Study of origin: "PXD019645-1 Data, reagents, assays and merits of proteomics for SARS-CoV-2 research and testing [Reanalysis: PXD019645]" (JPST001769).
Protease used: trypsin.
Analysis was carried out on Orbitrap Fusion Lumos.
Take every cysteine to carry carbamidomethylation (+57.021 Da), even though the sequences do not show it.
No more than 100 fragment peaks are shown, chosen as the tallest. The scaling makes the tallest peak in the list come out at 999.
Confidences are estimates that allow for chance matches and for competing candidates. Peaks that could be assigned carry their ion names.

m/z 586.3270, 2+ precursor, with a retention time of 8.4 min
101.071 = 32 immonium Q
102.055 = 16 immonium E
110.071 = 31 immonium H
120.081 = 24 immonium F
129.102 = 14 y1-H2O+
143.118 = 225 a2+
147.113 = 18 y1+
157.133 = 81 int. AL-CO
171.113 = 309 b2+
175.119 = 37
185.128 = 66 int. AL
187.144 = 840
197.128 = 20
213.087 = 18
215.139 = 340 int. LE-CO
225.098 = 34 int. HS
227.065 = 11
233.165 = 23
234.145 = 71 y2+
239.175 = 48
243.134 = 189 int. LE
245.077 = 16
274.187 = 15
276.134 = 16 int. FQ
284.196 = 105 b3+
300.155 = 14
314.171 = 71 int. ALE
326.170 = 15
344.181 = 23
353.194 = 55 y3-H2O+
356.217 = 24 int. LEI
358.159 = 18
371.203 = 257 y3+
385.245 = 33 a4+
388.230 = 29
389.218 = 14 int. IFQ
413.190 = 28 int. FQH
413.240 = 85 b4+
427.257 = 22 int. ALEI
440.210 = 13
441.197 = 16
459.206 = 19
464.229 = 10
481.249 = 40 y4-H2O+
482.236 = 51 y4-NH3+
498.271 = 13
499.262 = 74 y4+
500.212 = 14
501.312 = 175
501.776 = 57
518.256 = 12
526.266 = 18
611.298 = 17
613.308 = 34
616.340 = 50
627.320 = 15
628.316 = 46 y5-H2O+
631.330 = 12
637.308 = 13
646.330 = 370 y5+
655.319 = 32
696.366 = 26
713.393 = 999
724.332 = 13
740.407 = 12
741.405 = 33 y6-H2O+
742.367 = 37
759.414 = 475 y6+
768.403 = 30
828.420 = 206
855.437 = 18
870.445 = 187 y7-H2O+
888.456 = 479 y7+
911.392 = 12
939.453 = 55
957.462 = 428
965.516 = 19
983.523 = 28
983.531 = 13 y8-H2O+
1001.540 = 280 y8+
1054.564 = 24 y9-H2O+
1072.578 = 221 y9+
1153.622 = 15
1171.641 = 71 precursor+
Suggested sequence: VALEIFQHSK - 0.99
Mods: none | Molecular formula: C54H86N14O15 | Calculated monoisotopic mass: 1170.6397 Da | Explained intensity: 56%